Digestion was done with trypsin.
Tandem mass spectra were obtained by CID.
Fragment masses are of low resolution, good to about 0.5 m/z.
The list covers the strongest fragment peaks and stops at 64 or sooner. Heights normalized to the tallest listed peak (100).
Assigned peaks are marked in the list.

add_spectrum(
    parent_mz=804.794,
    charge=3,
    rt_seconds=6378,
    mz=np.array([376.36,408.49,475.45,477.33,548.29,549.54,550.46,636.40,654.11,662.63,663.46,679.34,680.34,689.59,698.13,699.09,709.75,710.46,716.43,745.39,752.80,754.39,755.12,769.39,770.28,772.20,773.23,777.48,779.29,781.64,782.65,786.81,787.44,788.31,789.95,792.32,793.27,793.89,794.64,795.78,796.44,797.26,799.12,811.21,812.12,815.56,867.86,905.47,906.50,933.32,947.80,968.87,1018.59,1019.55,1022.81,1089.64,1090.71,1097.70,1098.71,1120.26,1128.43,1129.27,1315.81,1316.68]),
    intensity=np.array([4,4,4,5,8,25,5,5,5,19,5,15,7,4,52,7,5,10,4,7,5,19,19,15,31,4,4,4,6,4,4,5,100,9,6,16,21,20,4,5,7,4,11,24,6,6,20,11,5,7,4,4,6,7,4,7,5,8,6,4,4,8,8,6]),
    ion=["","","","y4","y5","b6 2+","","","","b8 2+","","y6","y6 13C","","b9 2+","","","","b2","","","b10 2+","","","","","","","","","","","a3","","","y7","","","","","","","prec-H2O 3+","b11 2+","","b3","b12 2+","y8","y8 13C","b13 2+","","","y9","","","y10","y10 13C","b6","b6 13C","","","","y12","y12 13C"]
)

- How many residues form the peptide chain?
  A total of 18 residues.

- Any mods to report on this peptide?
  Yes. Modification entry: a TMT 6/10/11-plex tag on the N-terminus and a TMT 6/10/11-plex tag on K2.

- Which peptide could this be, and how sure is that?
  - [TMT6plex]-EK[TMT6plex]VPANPEALLLMASSQR - 0.99

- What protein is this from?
  Rho GTPase-activating protein 22 (ARHGAP22, Q7Z5H3), residues 114 to 131.